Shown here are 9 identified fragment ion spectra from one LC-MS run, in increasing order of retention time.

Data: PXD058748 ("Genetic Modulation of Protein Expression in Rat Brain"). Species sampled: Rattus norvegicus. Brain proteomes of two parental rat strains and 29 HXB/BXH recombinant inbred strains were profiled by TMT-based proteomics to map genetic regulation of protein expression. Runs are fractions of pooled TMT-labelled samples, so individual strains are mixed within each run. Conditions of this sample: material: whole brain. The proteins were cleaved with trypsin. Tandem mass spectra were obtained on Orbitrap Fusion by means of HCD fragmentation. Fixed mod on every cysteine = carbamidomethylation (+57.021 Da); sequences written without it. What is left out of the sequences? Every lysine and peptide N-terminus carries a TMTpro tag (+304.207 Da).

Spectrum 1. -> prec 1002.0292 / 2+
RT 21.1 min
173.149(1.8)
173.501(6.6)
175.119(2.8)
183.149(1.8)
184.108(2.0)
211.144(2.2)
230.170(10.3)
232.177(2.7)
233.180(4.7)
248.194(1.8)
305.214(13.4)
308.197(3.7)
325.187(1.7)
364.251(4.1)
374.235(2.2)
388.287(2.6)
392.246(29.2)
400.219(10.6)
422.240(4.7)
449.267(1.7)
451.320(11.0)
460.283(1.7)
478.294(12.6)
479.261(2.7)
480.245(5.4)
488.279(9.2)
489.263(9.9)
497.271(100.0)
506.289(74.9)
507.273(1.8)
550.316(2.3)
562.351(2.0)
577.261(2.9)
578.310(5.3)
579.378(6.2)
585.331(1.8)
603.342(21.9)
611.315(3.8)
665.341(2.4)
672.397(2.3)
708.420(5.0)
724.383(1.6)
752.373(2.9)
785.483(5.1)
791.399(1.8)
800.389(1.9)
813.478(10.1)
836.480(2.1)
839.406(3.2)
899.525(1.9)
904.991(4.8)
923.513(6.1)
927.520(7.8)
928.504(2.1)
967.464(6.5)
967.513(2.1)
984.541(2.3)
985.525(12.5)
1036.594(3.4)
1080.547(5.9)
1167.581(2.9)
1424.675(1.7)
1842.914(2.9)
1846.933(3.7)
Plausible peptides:
#1 SGESSSQLSQEQK (99%)
Share of listed intensity explained: 24%
Cleavages seen: 12 of 12
Neutral mass: 2002.044 Da
Fragment ions:
392.246 b1
305.214 tag ion
451.320 y1
967.464 b7
579.378 y2
923.513 y5
1080.547 b8
578.310 b3
708.420 y3
364.251 a1
1036.594 y6
839.406 b6
752.373 b5
1167.581 b9
665.341 b4
550.316 a3
836.480 y4
562.351 y2-NH3
1424.675 b11
449.267 b2
724.383 a5

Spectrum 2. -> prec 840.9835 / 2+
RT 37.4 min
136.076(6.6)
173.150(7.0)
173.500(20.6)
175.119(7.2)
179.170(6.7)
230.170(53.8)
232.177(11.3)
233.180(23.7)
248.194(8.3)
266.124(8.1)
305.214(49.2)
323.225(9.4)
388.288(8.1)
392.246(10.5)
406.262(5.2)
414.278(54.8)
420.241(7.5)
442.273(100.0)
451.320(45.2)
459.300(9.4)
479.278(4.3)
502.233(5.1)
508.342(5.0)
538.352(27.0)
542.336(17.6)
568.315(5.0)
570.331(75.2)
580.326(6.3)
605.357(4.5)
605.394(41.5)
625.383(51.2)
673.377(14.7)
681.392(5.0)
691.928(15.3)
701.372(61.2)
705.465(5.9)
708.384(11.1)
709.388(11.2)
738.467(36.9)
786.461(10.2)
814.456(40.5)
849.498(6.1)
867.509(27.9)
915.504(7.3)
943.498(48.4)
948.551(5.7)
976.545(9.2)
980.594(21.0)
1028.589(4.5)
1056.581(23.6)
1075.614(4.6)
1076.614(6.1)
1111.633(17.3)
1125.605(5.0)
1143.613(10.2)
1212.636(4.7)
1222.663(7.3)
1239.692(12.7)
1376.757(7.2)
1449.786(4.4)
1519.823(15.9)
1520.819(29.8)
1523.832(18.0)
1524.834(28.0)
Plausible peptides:
#1 HQMLEMRK (98%)
Share of listed intensity explained: 54%
Cleavages seen: 6 of 7
Protein: Protein MCM10 homolog (Mcm10, D3Z8C4)
Neutral mass: 1679.952 Da
Fragment ions:
442.273 b1
570.331 b2
701.372 b3
414.278 a1
305.214 tag ion
943.498 b5
451.320 y1
814.456 b4
738.467 y3
867.509 y4
980.594 y5
542.336 a2
1111.633 y6
673.377 a3
1239.692 y7
786.461 a4
1222.663 y7-NH3
915.504 a5
849.498 y4-H2O
502.233 int(QMLE)
1212.636 b7-H2O

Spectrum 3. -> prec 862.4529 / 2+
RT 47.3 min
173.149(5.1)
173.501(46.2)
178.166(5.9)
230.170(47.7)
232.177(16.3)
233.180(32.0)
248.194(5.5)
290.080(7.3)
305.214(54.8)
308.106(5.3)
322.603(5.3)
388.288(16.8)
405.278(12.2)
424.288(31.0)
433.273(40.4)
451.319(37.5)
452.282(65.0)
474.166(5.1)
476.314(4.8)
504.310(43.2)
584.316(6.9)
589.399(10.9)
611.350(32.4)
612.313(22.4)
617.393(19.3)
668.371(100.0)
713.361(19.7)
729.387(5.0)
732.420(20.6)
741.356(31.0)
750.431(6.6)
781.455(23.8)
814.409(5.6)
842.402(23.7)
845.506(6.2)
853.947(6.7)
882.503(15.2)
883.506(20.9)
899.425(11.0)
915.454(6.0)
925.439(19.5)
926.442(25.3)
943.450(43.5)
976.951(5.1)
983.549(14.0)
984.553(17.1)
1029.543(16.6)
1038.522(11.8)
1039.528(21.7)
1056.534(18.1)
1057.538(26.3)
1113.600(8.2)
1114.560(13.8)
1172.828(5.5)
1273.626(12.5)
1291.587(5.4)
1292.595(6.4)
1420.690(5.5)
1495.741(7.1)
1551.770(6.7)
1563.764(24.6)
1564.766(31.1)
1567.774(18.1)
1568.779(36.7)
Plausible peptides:
#1 FCETTIGCK (99%)
Share of listed intensity explained: 48%
Cleavages seen: 8 of 8
Protein: Glycerol-3-phosphate dehydrogenase [NAD(+)], cytoplasmic (Gpd1, O35077)
Neutral mass: 1722.891 Da
Fragment ions:
668.371 y3
452.282 b1
305.214 tag ion
943.450 b5
451.319 y1
611.350 y2
741.356 b3
424.288 a1
781.455 y4
842.402 b4
612.313 b2
713.361 a3
925.439 b5-H2O
1056.534 b6
984.553 y6 M+1
882.503 y5
983.549 y6
1038.522 b6-H2O
290.080 int(CE)
584.316 a2
853.947 p-NH3²⁺
915.454 a5
814.409 a4

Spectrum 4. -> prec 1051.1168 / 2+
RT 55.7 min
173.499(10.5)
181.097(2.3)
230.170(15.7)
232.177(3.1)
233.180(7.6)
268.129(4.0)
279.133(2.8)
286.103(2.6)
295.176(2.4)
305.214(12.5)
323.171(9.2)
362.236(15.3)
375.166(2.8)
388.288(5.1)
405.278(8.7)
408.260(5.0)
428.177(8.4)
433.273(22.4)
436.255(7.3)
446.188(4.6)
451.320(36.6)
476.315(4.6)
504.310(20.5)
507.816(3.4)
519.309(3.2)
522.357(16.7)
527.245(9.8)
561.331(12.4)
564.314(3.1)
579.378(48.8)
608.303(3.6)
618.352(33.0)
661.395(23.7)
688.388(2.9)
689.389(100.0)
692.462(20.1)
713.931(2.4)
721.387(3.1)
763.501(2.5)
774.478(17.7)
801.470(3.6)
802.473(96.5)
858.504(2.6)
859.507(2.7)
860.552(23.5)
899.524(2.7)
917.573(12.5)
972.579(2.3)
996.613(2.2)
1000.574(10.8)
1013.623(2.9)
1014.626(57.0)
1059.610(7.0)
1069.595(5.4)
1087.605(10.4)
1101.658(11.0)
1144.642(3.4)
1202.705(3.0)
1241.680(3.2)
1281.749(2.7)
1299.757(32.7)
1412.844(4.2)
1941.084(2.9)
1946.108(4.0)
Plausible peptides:
#1 GAAGGALPTSPGPALGAK (99%)
Share of listed intensity explained: 84%
Cleavages seen: 17 of 17
Protein: Phosphoinositide phospholipase C (Plcl2, F1M324)
Neutral mass: 2100.219 Da
Fragment ions:
689.389 b6
802.473 b7
1014.626 y8
579.378 y3
451.320 y1
618.352 b5
1299.757 y11
661.395 a6
860.552 y6
433.273 b2
504.310 b3
692.462 y4
774.478 a7
522.357 y2
362.236 b1
305.214 tag ion
917.573 y7
561.331 b4
1101.658 y9
1000.574 b9
1087.605 b10
323.171 int(PGPA)
405.278 a2
436.255 int(PGPAL)
1059.610 a10
1069.595 b10-H2O
476.315 a3
1412.844 y12
1241.680 b12
1202.705 y10
1281.749 y11-H2O
899.524 b8
763.501 y5
972.579 a9

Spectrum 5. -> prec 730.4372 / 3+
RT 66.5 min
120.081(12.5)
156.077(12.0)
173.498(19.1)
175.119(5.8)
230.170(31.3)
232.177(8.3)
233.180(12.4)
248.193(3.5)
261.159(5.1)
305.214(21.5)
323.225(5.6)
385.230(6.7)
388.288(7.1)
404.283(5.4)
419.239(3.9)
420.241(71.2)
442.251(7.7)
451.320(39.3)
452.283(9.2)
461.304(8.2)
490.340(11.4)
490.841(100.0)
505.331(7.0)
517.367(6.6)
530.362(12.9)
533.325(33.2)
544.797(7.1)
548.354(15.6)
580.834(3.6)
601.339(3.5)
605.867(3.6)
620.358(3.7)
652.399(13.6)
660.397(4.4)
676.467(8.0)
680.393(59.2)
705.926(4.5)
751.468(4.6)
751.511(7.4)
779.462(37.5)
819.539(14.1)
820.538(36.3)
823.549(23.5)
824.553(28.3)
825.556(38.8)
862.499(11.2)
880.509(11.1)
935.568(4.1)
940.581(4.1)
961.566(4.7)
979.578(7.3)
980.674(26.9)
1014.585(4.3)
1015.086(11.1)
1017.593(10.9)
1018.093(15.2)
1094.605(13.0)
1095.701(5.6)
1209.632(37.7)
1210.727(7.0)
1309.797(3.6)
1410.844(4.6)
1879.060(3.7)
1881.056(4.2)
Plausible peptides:
#1 DLFVTVDDPKK (99%)
Share of listed intensity explained: 59%
Cleavages seen: 9 of 10
Protein: Sorting nexin-30 (Snx30, A0A0G2JUF2)
Neutral mass: 2188.290 Da
Fragment ions:
490.841 y3²⁺
420.241 b1
680.393 b3
451.320 y1
1209.632 b8
779.462 b4
533.325 b2
980.674 y3
305.214 tag ion
548.354 y4²⁺
652.399 a3
1094.605 b7
530.362 int(PK)
120.081 F immonium
862.499 b5-H2O
880.509 b5
979.578 b6
1210.727 y5
505.331 a2
1095.701 y4
261.159 int(LF)
961.566 b6-H2O
1410.844 y7
751.468 a4
705.926 y7²⁺
605.867 y5²⁺
1309.797 y6

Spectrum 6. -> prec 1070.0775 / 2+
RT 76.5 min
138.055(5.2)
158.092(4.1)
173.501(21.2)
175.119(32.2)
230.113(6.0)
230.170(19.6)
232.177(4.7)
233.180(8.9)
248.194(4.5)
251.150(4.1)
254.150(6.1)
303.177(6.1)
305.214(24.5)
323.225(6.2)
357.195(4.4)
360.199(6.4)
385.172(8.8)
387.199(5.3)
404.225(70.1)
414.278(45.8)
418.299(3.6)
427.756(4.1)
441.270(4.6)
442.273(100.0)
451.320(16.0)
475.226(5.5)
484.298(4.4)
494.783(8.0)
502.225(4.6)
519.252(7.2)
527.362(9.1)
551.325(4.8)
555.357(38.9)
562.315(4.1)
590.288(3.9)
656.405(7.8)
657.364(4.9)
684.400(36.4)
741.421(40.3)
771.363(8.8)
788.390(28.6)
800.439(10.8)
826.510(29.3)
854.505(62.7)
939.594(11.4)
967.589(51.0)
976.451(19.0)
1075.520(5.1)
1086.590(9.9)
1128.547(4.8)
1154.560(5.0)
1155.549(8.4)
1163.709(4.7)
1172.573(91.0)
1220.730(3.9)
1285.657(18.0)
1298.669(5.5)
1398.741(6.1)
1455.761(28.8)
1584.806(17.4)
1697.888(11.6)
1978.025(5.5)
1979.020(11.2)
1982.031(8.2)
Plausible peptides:
#1 HLEGLLPVGMPTADTQR (99%)
Share of listed intensity explained: 81%
Cleavages seen: 15 of 16
Protein: Sodium-coupled neutral amino acid transporter 3 (Slc38a3, Q9JHZ9)
Neutral mass: 2138.140 Da
Fragment ions:
442.273 b1
1172.573 y11
404.225 y3
854.505 b5
967.589 b6
414.278 a1
741.421 b4
555.357 b2
684.400 b3
175.119 y1
826.510 a5
1455.761 y14
788.390 y7
305.214 tag ion
976.451 y9
1285.657 y12
1584.806 y15
1697.888 y16
939.594 a6
527.362 a2
385.172 int(PTAD)
771.363 y7-NH3
1155.549 y11-NH3
656.405 a3
519.252 y4
1398.741 y13
254.150 int(PVG)
303.177 y2
230.113 int(TQ)
387.199 y3-NH3
1075.520 y10
1154.560 y11-H2O
1163.709 b8
502.225 y4-NH3
158.092 y1-NH3
590.288 y5
1220.730 b9

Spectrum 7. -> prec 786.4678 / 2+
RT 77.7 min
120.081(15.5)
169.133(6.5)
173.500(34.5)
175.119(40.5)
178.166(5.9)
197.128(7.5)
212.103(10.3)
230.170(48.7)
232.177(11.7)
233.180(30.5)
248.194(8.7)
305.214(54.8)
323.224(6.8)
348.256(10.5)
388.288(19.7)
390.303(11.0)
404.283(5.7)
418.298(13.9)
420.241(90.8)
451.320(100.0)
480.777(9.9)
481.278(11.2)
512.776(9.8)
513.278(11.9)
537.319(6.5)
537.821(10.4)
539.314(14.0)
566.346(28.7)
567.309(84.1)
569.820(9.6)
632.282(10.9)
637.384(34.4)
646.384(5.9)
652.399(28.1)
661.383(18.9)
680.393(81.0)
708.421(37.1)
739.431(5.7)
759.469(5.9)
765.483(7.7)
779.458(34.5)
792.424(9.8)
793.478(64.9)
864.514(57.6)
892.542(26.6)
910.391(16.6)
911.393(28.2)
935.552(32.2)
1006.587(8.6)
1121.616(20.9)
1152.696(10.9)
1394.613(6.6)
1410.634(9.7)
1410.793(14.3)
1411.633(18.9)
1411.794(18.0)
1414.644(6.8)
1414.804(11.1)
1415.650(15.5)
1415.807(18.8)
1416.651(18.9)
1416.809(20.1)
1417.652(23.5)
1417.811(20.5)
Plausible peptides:
#1 DFILAAADK (99%)
Share of listed intensity explained: 56%
Cleavages seen: 8 of 8
Protein: Kynurenine/alpha-aminoadipate aminotransferase, mitochondrial (Aadat, Q64602)
Neutral mass: 1570.921 Da
Fragment ions:
451.320 y1
420.241 b1
567.309 b2
680.393 b3
793.478 b4
864.514 b5
305.214 tag ion
708.421 y4
779.458 y5
637.384 y3
935.552 b6
566.346 y2
652.399 a3
892.542 y6
1121.616 b8
120.081 F immonium
539.314 a2
1152.696 y8
1006.587 b7
765.483 a4

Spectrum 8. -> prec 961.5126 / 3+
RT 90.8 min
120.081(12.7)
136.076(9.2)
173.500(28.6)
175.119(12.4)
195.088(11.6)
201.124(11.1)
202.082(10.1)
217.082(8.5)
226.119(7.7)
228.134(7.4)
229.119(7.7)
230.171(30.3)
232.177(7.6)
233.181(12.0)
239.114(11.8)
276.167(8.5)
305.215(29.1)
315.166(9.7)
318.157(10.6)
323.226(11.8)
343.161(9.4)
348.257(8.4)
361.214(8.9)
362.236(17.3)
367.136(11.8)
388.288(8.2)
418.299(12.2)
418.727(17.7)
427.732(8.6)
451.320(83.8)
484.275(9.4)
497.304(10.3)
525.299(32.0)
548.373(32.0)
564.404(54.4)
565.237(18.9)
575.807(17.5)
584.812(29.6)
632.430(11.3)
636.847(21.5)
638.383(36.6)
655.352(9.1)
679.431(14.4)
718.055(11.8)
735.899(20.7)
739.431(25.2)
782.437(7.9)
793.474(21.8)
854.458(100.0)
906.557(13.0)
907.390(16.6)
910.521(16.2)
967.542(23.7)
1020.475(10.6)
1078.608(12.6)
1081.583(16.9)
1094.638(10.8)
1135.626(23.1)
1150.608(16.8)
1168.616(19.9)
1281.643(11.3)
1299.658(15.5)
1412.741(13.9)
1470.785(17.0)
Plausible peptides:
#1 GYLTDLNSMIPTHGGDINDIK (99%)
Share of listed intensity explained: 67%
Cleavages seen: 18 of 20
Neutral mass: 2881.516 Da
Fragment ions:
854.458 b5
451.320 y1
564.404 y2
638.383 b3
525.299 b2
305.215 tag ion
739.431 b4
967.542 b6
1135.626 y8
793.474 y4
636.847 y9²⁺
735.899 y11²⁺
1168.616 b8
565.237 int(PTHGGD)
362.236 b1
1470.785 y11
1081.583 b7
1150.608 b8-H2O
1299.658 b9
679.431 y3
1412.741 b10
906.557 y5
1078.608 y7
367.136 int(HGGD)
239.114 int(TH)
195.088 int(HG)
1281.643 b9-H2O
201.124 int(DL-CO)
497.304 a2
202.082 int(NS)
315.166 int(LNS)
343.161 int(DLN)
136.076 Y immonium
217.082 int(TD)
229.119 int(DL)
228.134 int(LN)

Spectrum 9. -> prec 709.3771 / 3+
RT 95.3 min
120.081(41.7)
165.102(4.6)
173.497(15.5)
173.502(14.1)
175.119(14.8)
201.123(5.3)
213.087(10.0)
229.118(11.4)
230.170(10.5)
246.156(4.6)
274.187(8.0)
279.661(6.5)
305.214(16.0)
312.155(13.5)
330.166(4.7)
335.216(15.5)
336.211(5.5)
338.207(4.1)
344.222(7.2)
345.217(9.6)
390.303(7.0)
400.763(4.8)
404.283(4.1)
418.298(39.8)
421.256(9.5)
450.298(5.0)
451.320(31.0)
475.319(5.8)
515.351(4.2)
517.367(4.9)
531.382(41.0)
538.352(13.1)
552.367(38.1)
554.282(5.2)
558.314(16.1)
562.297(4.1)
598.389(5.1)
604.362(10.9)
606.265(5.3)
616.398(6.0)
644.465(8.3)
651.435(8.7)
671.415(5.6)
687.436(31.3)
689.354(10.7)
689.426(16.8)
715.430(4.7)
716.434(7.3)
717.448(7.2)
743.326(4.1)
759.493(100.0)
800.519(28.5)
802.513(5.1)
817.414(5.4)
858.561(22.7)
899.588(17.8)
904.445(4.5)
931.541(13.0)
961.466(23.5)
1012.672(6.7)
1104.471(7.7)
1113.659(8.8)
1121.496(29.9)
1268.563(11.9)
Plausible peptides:
#1 LILDVFCGSQMHFVR (99%)
Share of listed intensity explained: 51%
Cleavages seen: 14 of 14
Protein: Glucose-6-phosphate 1-dehydrogenase (G6pdx, P05370)
Neutral mass: 2125.109 Da
Fragment ions:
759.493 b4
120.081 F immonium
531.382 b2
418.298 b1
1121.496 y9
961.466 y8
858.561 b5
558.314 y4
305.214 tag ion
175.119 y1
1268.563 y10
229.118 int(LD)
689.354 y5
421.256 y3
644.465 b3
274.187 y2
1104.471 y9-NH3
390.303 a1
279.661 y4²⁺
817.414 y6
201.123 int(LD-CO)
904.445 y7